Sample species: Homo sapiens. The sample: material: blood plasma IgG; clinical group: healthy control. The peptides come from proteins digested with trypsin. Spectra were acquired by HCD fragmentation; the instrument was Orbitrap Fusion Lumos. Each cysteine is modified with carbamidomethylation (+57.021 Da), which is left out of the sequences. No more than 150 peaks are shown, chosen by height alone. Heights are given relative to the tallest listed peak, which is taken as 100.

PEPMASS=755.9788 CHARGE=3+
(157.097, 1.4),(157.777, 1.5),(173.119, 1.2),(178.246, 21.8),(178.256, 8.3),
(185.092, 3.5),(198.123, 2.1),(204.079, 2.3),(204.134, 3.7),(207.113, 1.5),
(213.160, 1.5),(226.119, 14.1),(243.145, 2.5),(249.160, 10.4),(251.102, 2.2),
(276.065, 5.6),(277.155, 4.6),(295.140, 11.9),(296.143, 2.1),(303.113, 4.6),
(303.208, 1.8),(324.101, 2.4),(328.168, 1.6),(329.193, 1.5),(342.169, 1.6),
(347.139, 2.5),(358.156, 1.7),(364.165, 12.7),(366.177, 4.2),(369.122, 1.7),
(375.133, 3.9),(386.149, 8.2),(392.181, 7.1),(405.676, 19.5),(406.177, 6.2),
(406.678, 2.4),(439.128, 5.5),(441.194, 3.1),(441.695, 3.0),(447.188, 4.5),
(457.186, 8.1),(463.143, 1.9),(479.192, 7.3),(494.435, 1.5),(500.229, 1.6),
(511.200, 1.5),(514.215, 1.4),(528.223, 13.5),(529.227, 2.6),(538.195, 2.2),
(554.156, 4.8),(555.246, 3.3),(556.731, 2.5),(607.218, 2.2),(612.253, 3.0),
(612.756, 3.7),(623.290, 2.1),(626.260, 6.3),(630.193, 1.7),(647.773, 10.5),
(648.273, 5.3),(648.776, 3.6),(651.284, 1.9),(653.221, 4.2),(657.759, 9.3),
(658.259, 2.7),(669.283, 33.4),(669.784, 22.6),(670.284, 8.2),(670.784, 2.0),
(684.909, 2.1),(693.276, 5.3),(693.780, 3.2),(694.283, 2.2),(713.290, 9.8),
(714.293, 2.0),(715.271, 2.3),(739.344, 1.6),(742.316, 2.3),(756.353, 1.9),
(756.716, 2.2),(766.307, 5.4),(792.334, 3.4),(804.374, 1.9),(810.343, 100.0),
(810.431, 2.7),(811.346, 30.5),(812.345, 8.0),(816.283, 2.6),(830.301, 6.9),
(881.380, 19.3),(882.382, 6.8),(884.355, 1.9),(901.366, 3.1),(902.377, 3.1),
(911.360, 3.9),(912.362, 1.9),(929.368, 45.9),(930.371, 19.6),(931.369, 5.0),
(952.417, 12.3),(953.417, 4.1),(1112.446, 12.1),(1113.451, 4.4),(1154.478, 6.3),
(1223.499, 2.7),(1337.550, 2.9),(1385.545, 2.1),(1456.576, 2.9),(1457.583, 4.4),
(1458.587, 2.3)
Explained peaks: 204.134 (y2 +GK) | 364.165 (y3 +C) | 479.192 (y4 +D) | 626.260 (y5 +F) | 713.290 (y6 +S) | 810.343 (y7 +P) | 405.676 (y7++) | 881.380 (y8 +A) | 441.194 (y8++) | 952.417 (y9 +A) | 1112.446 (y10 +C) | 556.731 (y10++) | 1337.550 (y12 +PQ) | 669.283 (y12++) | 277.155 (b2 +LY) | 392.181 (b3 +D) | 555.246 (b4 +Y) | 715.271 (b5 +C) | 830.301 (b6 +D) | 929.368 (b7 +V) | 1154.478 (b9 +PQ) | 1385.545 (b11 +CA) | 1456.576 (b12 +A) | 347.139 (y3-NH3) | 792.334 (y7-H2O) | 911.360 (b7-H2O) | 249.160 (a2) | 157.097 (int PS-CO) | 185.092 (int PS) | 198.123 (int PQ-CO) | 226.119 (int PQ) | 276.065 (int CD) | 303.113 (int CAA) | 324.101 (int YC) | 375.133 (int CDV) | 386.149 (int PQC) | 439.128 (int DYC) | 447.188 (int PSFD) | 457.186 (int PQCA) | 528.223 (int PQCAA) | 538.195 (int YCDV) | 554.156 (int DYCD) | 607.218 (int PSFDC) | 406.177 (y7++ 13C) | 406.678 (y7++ 13C2) | 441.695 (y8++ 13C) | 529.227 (int PQCAA 13C) | 669.784 (y12++ 13C) | 670.284 (y12++ 13C2) | 670.784 (y12++ 13C3) | 714.293 (y6 13C) | 811.346 (y7 13C) | 812.345 (y7 13C2) | 882.382 (y8 13C) | 912.362 (b7-H2O 13C) | 930.371 (b7 13C) | 931.369 (b7 13C2) | 953.417 (y9 13C) | 1113.451 (y10 13C) | 1457.583 (b12 13C) | 1458.587 (b12 13C2)
Putative IDs:
* LYDYCDVPQCAAPSFDCGK [confident]
Modifications: only the fixed ones; Theoretical neutral mass: 2264.9177 Da; Bond coverage: 15 of 18; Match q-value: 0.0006; Protein's organism: Homo sapiens